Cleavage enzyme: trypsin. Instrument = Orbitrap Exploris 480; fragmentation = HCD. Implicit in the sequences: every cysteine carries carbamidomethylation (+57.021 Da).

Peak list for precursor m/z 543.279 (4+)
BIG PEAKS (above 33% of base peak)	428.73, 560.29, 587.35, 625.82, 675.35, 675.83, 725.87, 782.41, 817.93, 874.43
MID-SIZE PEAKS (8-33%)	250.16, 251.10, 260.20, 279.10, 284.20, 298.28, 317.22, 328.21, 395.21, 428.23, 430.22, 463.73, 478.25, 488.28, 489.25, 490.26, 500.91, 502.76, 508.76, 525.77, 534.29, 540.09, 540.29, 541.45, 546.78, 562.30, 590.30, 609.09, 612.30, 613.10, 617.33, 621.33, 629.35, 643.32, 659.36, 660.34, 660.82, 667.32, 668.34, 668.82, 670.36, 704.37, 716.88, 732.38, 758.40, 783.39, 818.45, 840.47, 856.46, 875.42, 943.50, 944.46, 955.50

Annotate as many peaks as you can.
- y14(2+), 725.87
- y15(2+), 782.41
- y16(2+), 817.93
- y12(2+), 625.82
- y13(2+), 675.35
- y6, 670.36
- y11(2+), 590.30
- y9, 955.50
- a2, 251.10
- b2, 279.10
- y8, 840.47
- y14-18(2+), 716.88
- y10(2+), 546.78
- y9(2+), 478.25

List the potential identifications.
{"YDGSLALTVASHN(+0.98)GLGTSHLR": 0.98}

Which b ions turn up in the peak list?
b2.